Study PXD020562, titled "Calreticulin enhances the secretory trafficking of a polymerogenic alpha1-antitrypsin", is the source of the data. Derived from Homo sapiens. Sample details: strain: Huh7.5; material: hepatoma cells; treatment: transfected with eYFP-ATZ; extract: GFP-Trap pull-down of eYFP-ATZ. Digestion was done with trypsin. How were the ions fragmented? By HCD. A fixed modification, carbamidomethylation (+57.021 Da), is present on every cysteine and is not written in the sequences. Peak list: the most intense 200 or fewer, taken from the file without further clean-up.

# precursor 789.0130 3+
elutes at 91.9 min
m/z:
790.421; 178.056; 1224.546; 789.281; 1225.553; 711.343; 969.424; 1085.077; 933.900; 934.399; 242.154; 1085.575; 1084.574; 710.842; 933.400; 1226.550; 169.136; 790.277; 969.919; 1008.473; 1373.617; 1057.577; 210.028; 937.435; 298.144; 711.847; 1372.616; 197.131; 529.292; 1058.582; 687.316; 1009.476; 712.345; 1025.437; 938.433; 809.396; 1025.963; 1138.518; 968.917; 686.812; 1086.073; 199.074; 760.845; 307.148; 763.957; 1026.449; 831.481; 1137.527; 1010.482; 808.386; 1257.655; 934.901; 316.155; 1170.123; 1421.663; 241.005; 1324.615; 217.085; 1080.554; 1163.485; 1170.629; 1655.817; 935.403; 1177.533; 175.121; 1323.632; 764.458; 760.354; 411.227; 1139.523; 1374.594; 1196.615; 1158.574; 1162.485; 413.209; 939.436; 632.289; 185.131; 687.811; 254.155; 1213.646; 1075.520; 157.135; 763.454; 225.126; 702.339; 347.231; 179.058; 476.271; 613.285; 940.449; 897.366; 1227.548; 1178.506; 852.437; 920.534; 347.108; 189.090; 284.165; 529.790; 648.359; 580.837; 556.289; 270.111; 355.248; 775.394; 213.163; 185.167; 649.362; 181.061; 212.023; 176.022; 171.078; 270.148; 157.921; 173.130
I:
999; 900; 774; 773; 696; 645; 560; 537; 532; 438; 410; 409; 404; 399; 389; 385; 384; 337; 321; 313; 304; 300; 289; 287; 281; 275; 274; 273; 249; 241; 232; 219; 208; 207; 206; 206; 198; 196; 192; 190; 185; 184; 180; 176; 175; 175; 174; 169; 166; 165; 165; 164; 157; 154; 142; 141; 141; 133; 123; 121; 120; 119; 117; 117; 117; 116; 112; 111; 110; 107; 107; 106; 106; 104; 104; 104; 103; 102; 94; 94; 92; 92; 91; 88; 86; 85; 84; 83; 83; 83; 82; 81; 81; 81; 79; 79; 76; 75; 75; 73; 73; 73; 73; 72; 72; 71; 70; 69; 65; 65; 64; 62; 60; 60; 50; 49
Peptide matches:
1. ESVLAGCEFPLHQENSEMCK | 90%
Modifications: only the fixed ones; Intensity explained: 18%; Bond coverage: 9 of 19; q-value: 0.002; Source protein: Microsomal triglyceride transfer protein large subunit (MTTP, P55157); Organism: Homo sapiens; Precursor neutral mass: 2364.017 Da; Order not shown by the fragments: E1-S2, G6-E8, P10-L11, H12-Q13, E14-M18, C19-K20
Peaks accounted for: 933.900 is y15²⁺ M+1 | 934.399 is y15²⁺ M+2 | 933.400 is y15²⁺ | 1373.617 is y11 M+1 | 298.144 is b3-H2O | 1372.616 is y11 | 687.316 is y11²⁺ M+1 | 968.917 is y16²⁺ | 686.812 is y11²⁺ | 199.074 is b2-H2O | 307.148 is y2 | 934.901 is y15²⁺ M+3 | 316.155 is b3 | 217.085 is b2 | 1163.485 is y9 M+1 | 760.354 is y12²⁺ | 411.227 is b4-H2O | 1162.485 is y9 | 897.366 is y7 | 189.090 is a2